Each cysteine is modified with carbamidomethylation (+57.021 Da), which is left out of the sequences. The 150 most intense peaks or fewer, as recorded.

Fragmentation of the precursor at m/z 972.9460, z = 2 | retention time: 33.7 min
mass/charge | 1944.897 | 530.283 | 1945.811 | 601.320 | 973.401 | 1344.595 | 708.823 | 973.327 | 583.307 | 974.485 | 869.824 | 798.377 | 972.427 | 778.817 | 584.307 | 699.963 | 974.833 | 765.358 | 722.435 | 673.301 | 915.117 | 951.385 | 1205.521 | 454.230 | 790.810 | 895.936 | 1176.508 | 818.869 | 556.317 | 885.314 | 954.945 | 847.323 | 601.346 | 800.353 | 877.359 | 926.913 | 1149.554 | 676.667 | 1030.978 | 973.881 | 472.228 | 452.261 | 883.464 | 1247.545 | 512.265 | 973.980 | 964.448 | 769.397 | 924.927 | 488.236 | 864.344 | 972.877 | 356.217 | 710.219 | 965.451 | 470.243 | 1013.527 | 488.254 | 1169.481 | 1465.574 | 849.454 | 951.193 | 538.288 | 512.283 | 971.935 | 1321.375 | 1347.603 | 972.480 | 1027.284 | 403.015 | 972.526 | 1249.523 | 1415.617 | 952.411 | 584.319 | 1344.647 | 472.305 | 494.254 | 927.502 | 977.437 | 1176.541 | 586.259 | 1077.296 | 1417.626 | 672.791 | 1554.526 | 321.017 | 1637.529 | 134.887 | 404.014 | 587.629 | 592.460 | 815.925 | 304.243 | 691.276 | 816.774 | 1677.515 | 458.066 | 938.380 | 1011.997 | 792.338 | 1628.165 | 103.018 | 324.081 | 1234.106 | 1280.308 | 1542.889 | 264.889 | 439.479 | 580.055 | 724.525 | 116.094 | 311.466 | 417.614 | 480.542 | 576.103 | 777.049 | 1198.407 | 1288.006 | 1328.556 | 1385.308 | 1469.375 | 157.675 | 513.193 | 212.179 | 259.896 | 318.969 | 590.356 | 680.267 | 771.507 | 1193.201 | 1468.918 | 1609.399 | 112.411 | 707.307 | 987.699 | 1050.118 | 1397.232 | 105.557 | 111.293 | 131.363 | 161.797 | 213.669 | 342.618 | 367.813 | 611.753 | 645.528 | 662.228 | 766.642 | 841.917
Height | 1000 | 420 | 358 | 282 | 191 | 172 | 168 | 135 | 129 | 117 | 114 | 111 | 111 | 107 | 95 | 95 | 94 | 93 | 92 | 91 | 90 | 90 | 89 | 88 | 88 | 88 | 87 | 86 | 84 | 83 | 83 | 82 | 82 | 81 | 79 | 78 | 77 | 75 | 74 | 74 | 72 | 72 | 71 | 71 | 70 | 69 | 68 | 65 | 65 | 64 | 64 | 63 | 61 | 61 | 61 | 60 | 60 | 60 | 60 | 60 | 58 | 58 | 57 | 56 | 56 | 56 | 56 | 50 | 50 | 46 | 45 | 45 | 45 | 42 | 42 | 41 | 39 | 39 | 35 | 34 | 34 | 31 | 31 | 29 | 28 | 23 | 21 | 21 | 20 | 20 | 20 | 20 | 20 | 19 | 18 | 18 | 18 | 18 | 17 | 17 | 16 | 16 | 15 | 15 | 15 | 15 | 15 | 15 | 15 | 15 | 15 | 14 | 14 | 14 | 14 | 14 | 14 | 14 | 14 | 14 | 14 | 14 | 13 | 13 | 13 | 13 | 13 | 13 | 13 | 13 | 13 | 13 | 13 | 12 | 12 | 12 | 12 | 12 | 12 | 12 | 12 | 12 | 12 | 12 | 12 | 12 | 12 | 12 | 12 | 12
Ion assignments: {"452.261": "y4-H3PO4+", "512.265": "b5-H2O+", "530.283": "b5+", "583.307": "b6-H2O+", "584.307": "b6-H2O+ M+1", "601.320": "b6+", "672.791": "y12++", "769.397": "b8+", "815.925": "y16-H3PO4++", "964.448": "precursor-NH3++", "1149.554": "y11-H3PO4+", "1176.508": "y10+", "1247.545": "y11+", "1344.595": "y12+", "1415.617": "y13+", "1944.897": "precursor+"}
Putative IDs:
1) ESSIIAPAPAEDVDT[Phospho]PPR, probability 0.90
Mass error: -5.3 ppm
Matched intensity: 30%
Bonds covered: 4 of 17
Source protein: Histone-lysine N-methyltransferase EZH2 (EZH2, Q15910)
Position in protein: 473-490
Organism: Homo sapiens
Neutral mass: 1943.877 Da
Order taken from the database: E1-I5, P9-R18

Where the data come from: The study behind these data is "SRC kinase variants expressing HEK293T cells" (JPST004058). Biological source: Homo sapiens. The sample: strain: HEK293T; material: cell lysate; extract: TiO2 phosphopeptide enrichment. Digested with trypsin.